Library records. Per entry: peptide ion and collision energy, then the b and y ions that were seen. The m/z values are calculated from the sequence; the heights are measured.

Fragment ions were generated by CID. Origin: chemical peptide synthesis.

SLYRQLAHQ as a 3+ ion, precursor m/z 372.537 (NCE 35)
147.08 = 1 [y1]
178.09 = 1 [y3++]
201.12 = 10 [b2]
234.63 = 1 [y4++]
260.65 = 1 [b4++]
284.14 = 1 [y2]
298.66 = 1 [y5++]
324.68 = 1 [b5++]
355.17 = 4 [y3]
364.19 = 1 [b3]
376.71 = 1 [y6++]
381.22 = 1 [b6++]
416.74 = 1 [b7++]
458.24 = 100 [y7++]
468.26 = 2 [y4]
485.27 = 2 [b8++]
514.79 = 2 [y8++]
520.29 = 1 [b4]
596.32 = 1 [y5]
648.35 = 1 [b5]
752.42 = 1 [y6]
761.43 = 1 [b6]
832.47 = 1 [b7]

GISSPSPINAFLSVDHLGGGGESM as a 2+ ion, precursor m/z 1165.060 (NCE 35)
345.18 = 1 [b4]
366.13 = 1 [y3]
423.15 = 1 [y4]
442.23 = 1 [b5]
480.18 = 1 [y5]
529.26 = 3 [b6]
537.20 = 3 [y6]
594.22 = 7 [y7]
626.31 = 1 [b7]
703.32 = 2 [y14++]
707.30 = 4 [y8]
738.84 = 1 [y15++]
739.40 = 4 [b8]
795.86 = 1 [y16++]
844.36 = 15 [y9]
852.41 = 2 [y17++]
853.44 = 5 [b9]
868.45 = 1 [b17++]
896.97 = 1 [b18++]
924.48 = 7 [b10]
925.48 = 3 [b19++]
944.45 = 1 [y19++]
953.99 = 2 [b20++]
959.39 = 26 [y10]
982.50 = 4 [b21++]
992.98 = 100 [y20++]
1036.49 = 65 [y21++]
1047.02 = 19 [b22++]
1058.46 = 15 [y11]
1071.55 = 11 [b11]
1090.53 = 7 [b23++]
1136.55 = 2 [y23++]
1145.49 = 56 [y12]
1184.63 = 9 [b12]
1258.57 = 26 [y13]
1271.66 = 4 [b13]
1370.73 = 4 [b14]
1405.64 = 29 [y14]
1476.68 = 16 [y15]
1485.76 = 5 [b15]
1590.72 = 25 [y16]
1622.82 = 5 [b16]
1703.81 = 1 [y17]
1735.90 = 11 [b17]
1792.92 = 6 [b18]
1800.86 = 29 [y18]
1849.94 = 3 [b19]
1887.89 = 4 [y19]
1906.97 = 1 [b20]
1984.94 = 10 [y20]

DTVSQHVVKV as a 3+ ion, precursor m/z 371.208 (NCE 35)
118.09 = 2 [y1]
173.13 = 1 [y3++]
217.08 = 13 [b2]
246.18 = 2 [y2]
291.19 = 2 [y5++]
316.15 = 3 [b3]
334.65 = 1 [b6++]
345.25 = 9 [y3]
355.22 = 12 [y6++]
384.19 = 1 [b7++]
398.74 = 57 [y7++]
403.18 = 1 [b4]
433.72 = 1 [b8++]
444.32 = 3 [y4]
448.27 = 100 [y8++]
498.80 = 10 [y9++]
531.24 = 1 [b5]
581.38 = 1 [y5]
668.30 = 1 [b6]
709.44 = 1 [y6]
796.47 = 1 [y7]
866.44 = 1 [b8]

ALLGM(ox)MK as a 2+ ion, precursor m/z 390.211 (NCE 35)
147.11 = 1 [y1]
185.13 = 32 [b2]
278.15 = 1 [y2]
298.15 = 21 [y5++]
298.21 = 21 [b3]
354.69 = 5 [y6++]
355.23 = 5 [b4]
425.19 = 2 [y3]
482.21 = 34 [y4]
502.27 = 1 [b5]
595.29 = 100 [y5]
633.31 = 2 [b6]
708.38 = 1 [y6]

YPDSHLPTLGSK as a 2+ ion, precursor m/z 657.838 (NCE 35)
234.14 = 2 [y2]
261.12 = 3 [b2]
291.17 = 8 [y3]
357.17 = 1 [b6++]
358.22 = 8 [y7++]
376.15 = 9 [b3]
404.25 = 5 [y4]
426.75 = 5 [y8++]
456.22 = 1 [b8++]
463.18 = 6 [b4]
470.27 = 24 [y9++]
505.30 = 4 [y5]
527.78 = 36 [y10++]
541.27 = 1 [b10++]
576.31 = 100 [y11++]
600.24 = 15 [b5]
602.35 = 98 [y6]
713.33 = 44 [b6]
715.43 = 42 [y7]
810.38 = 2 [b7]
852.49 = 21 [y8]
911.43 = 3 [b8]
939.53 = 27 [y9]
1024.51 = 9 [b9]
1054.55 = 24 [y10]
1081.53 = 4 [b10]
1151.61 = 4 [y11]
1168.56 = 6 [b11]

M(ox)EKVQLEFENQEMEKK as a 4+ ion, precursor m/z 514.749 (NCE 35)
147.11 = 1 [y1]
179.10 = 1 [y4+++]
203.09 = 1 [b3++]
222.12 = 2 [y5+++]
268.15 = 4 [y4++]
275.21 = 29 [y2]
277.09 = 22 [b2]
302.82 = 2 [y7+++]
316.66 = 6 [b5++]
332.67 = 5 [y5++]
345.83 = 5 [y8+++]
373.20 = 20 [b6++]
394.85 = 8 [y9+++]
404.25 = 7 [y3]
405.18 = 17 [b3]
437.72 = 16 [b7++]
437.87 = 16 [y10+++]
453.72 = 16 [y7++]
475.56 = 12 [y11+++]
504.25 = 8 [b4]
535.29 = 14 [y4]
551.27 = 20 [y13+++]
575.78 = 10 [b9++]
591.78 = 100 [y9++]
632.31 = 88 [b5]
632.80 = 88 [b10++]
637.29 = 35 [b15+++]
656.30 = 75 [y10++]
664.33 = 46 [y5]
712.84 = 61 [y11++]
745.39 = 12 [b6]
761.35 = 14 [b12++]
792.39 = 2 [y6]
826.40 = 9 [y13++]
826.87 = 9 [b13++]
874.43 = 9 [b7]
890.45 = 2 [y14++]
891.39 = 4 [b14++]
906.43 = 1 [y7]
954.97 = 1 [y15++]
955.44 = 1 [b15++]
1021.50 = 2 [b8]
1035.48 = 1 [y8]
1150.54 = 1 [b9]
1521.69 = 1 [b12]

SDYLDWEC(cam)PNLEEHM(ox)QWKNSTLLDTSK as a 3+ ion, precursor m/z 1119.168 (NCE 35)
335.19 = 2 [y3]
366.13 = 4 [b3]
389.22 = 1 [y7++]
450.22 = 3 [y4]
479.21 = 3 [b4]
489.76 = 1 [y9++]
563.30 = 4 [y5]
594.24 = 6 [b5]
676.39 = 3 [y6]
777.44 = 4 [y7]
780.32 = 10 [b6]
784.39 = 2 [y13++]
852.92 = 12 [y14++]
864.47 = 5 [y8]
894.86 = 9 [b14++]
909.36 = 14 [b7]
917.44 = 11 [y15++]
978.51 = 15 [y9]
981.96 = 15 [y16++]
1038.51 = 14 [y17++]
1069.39 = 20 [b8]
1125.45 = 3 [b17++]
1144.05 = 66 [y19++]
1166.45 = 4 [b9]
1189.50 = 8 [b18++]
1224.07 = 72 [y20++]
1246.52 = 6 [b19++]
1288.59 = 32 [y21++]
1290.03 = 6 [b20++]
1292.68 = 9 [y11]
1340.56 = 3 [b21++]
1381.63 = 100 [y22++]
1393.57 = 6 [b11]
1397.10 = 1 [b22++]
1420.74 = 9 [y12]
1439.14 = 37 [y23++]
1495.69 = 5 [y24++]
1511.16 = 11 [b24++]
1522.62 = 8 [b12]
1567.78 = 2 [y13]
1634.73 = 3 [y26++]
1651.66 = 4 [b13]
1704.84 = 4 [y14]
1788.72 = 2 [b14]
1833.88 = 1 [y15]
1935.75 = 1 [b15]
1962.92 = 1 [y16]

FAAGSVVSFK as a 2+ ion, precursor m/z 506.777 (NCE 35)
147.11 = 1 [y1]
219.11 = 39 [b2]
290.15 = 10 [b3]
290.18 = 10 [y5++]
294.18 = 2 [y2]
333.69 = 1 [y6++]
347.17 = 3 [b4]
362.21 = 1 [y7++]
381.21 = 10 [y3]
397.72 = 2 [y8++]
433.24 = 1 [y9++]
434.20 = 2 [b5]
480.28 = 7 [y4]
533.27 = 2 [b6]
579.35 = 7 [y5]
632.34 = 4 [b7]
666.38 = 8 [y6]
719.37 = 1 [b8]
723.40 = 31 [y7]
794.44 = 100 [y8]
865.48 = 7 [y9]
866.44 = 4 [b9]

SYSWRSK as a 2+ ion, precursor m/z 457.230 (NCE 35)
147.11 = 3 [y1]
234.14 = 2 [y2]
251.10 = 17 [b2]
332.18 = 30 [y5++]
338.13 = 5 [b3]
384.18 = 3 [b6++]
390.25 = 7 [y3]
413.71 = 22 [y6++]
524.21 = 1 [b4]
576.33 = 21 [y4]
663.36 = 100 [y5]
680.32 = 4 [b5]
767.35 = 7 [b6]
826.42 = 1 [y6]

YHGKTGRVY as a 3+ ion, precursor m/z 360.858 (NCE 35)
151.07 = 1 [b2++]
182.08 = 12 [y1]
219.13 = 2 [y3++]
243.63 = 8 [b4++]
281.15 = 7 [y2]
294.15 = 11 [b5++]
298.16 = 15 [y5++]
301.13 = 55 [b2]
322.66 = 18 [b6++]
390.72 = 80 [y7++]
400.71 = 12 [b7++]
437.25 = 10 [y3]
450.25 = 27 [b8++]
459.25 = 100 [y8++]
486.25 = 16 [b4]
494.27 = 14 [y4]
595.32 = 15 [y5]
723.41 = 2 [y6]
780.44 = 1 [y7]

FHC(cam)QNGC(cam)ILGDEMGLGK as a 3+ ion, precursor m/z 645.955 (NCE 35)
204.13 = 5 [y2]
253.14 = 1 [y5++]
285.13 = 1 [b2]
287.12 = 1 [b4++]
317.22 = 2 [y3]
344.14 = 1 [b5++]
372.65 = 2 [b6++]
374.24 = 7 [y4]
375.18 = 2 [y7++]
403.69 = 1 [y8++]
445.17 = 2 [b3]
452.66 = 7 [b7++]
460.23 = 29 [y9++]
505.28 = 6 [y5]
509.21 = 33 [b8++]
516.77 = 10 [y10++]
565.75 = 71 [b9++]
573.22 = 2 [b4]
594.26 = 13 [b10++]
596.79 = 3 [y11++]
625.30 = 2 [y12++]
634.32 = 10 [y6]
682.32 = 1 [y13++]
687.27 = 2 [b5]
716.29 = 8 [b12++]
744.29 = 2 [b6]
746.35 = 1 [y14++]
749.35 = 17 [y7]
781.81 = 10 [b13++]
806.37 = 100 [y8]
810.32 = 5 [b14++]
826.37 = 2 [y15++]
894.89 = 1 [y16++]
904.32 = 8 [b7]
919.46 = 41 [y9]
1017.40 = 16 [b8]
1032.54 = 7 [y10]
1130.49 = 1 [b9]
1187.51 = 1 [b10]
1192.57 = 1 [y11]
1249.59 = 1 [y12]
1302.54 = 1 [b11]

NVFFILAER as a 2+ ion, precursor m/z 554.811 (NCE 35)
175.12 = 1 [y1]
214.12 = 18 [b2]
304.16 = 7 [y2]
361.19 = 16 [b3]
375.20 = 15 [y3]
448.26 = 3 [y7++]
488.28 = 13 [y4]
497.79 = 1 [y8++]
508.26 = 10 [b4]
601.37 = 14 [y5]
621.34 = 9 [b5]
734.42 = 12 [b6]
748.44 = 25 [y6]
805.46 = 6 [b7]
895.50 = 100 [y7]
934.50 = 2 [b8]
994.57 = 1 [y8]

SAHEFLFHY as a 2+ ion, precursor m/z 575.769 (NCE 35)
182.08 = 1 [y1]
213.09 = 1 [b4++]
290.15 = 1 [y4++]
296.14 = 6 [b3]
319.14 = 10 [y2]
343.17 = 1 [b6++]
416.70 = 1 [b7++]
425.18 = 7 [b4]
428.21 = 1 [y6++]
466.21 = 6 [y3]
485.23 = 43 [b8++]
496.73 = 100 [y7++]
532.25 = 4 [y8++]
579.29 = 1 [y4]
685.33 = 7 [b6]
726.36 = 15 [y5]
832.40 = 18 [b7]
855.40 = 17 [y6]
969.46 = 2 [b8]
992.46 = 2 [y7]
1063.50 = 1 [y8]